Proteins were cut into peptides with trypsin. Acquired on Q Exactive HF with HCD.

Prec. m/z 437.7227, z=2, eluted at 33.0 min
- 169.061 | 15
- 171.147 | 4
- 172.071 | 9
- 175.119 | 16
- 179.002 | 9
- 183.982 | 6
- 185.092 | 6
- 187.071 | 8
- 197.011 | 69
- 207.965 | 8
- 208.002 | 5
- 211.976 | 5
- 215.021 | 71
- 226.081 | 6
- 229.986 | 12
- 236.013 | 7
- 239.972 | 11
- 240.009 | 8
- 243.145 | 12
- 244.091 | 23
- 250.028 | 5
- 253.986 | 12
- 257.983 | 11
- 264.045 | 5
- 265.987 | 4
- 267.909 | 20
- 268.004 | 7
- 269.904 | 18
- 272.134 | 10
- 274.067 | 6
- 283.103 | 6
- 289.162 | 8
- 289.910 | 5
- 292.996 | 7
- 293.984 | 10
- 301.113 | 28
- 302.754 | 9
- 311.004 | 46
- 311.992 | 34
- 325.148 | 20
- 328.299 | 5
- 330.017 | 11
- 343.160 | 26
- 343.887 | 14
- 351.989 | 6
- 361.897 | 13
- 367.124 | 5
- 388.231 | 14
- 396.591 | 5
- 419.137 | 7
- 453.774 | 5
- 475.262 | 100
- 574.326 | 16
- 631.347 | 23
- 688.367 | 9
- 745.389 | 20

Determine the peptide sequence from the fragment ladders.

Precursor at m/z 437.7227 and 2+, hence neutral mass 873.431 Da.

y ions in order from the C-terminus, measured from water plus a proton (19.018):
y1 175.119: +156.101 = R
y2 289.162: +114.043 = N
y3 388.231: +99.069 = V
y4 475.262: +87.031 = S
y5 574.326: +99.064 = V
y6 631.347: +57.021 = G
y7 688.367: +57.020 = G
y8 745.389: +57.022 = G
Spacing between the final y ion and MH+: 129.05 = possibly E

Here is the b series, read from the N-terminus and starting from a proton (1.007):
b(n) 187.071: +186.064 = tentatively W, or A + D, or E + G, order unknown
b(n) 244.091: +57.020 = G
b(n) 301.113: +57.022 = G

The steps fix (129.05 Da)GGGVSVNR, where a mass stands for residues that they leave open.

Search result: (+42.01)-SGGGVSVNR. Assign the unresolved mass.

- (+42.01)-S: calculated 129.043, observed 129.05
Its calculated mass is 873.430 Da, and the precursor gives 873.431.

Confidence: confident
Annotated peaks:
- 169.061: b2-18
- 172.071: int(GGG)
- 175.119: y1
- 187.071: b2
- 226.081: b3-18
- 244.091: b3
- 272.134: y2-17
- 283.103: b4-18
- 289.162: y2
- 301.113: b4
- 388.231: y3
- 475.262: y4
- 574.326: y5
- 631.347: y6
- 688.367: y7
- 745.389: y8